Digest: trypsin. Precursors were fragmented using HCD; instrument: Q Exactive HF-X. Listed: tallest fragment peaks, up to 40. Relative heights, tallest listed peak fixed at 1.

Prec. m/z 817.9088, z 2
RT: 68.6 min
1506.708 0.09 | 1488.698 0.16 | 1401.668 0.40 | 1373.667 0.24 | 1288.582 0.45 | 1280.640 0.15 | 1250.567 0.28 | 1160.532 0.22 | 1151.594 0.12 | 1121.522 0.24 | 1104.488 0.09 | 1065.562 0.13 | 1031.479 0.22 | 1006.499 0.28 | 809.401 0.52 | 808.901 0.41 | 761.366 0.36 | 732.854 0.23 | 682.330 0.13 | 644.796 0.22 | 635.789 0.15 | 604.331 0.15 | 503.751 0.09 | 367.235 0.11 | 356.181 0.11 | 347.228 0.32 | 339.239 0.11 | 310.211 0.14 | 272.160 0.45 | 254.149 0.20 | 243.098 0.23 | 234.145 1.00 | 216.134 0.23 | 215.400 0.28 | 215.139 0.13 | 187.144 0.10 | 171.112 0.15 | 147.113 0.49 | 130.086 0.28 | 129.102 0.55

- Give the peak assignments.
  {"129.102": "y1-H2O", "130.086": "y1-NH3", "147.113": "y1", "171.112": "b2", "187.144": "internal TL-CO", "215.139": "internal TL", "216.134": "y2-H2O", "234.145": "y2", "254.149": "b3-H2O", "272.160": "b3", "347.228": "y3", "367.235": "b4-H2O", "503.751": "y8++", "604.331": "y5", "635.789": "b11-H2O++", "644.796": "b11++", "682.330": "y11++", "732.854": "y12++", "761.366": "y13++", "808.901": "parent-H2O++", "809.401": "parent-NH3++", "1006.499": "y8", "1031.479": "b9", "1104.488": "y9-NH3", "1121.522": "y9", "1160.532": "b10", "1250.567": "y10", "1288.582": "b11", "1373.667": "a12", "1401.668": "b12", "1488.698": "b13"}

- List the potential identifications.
  LGTLEDMRDEQLSK (99%)